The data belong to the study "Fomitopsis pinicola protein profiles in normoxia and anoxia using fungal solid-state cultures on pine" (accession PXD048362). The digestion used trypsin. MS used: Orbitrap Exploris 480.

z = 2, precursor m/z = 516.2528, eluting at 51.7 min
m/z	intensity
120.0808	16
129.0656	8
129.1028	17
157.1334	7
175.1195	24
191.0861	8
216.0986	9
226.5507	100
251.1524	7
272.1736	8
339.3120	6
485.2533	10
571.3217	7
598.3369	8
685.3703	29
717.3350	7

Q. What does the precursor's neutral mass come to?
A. 1030.491 Da, found by subtracting 1.00728 from the m/z and multiplying the difference by 2.

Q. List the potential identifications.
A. AGSMSIFYR - almost certain

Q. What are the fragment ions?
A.
y1 175.1195
y3 485.2533
y4 598.3369
y5 685.3703
b2 129.0656
b3 216.0986
imm. F 120.0808

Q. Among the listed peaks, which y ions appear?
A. y1, y3, y4 and y5.

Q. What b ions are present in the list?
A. b2 and b3.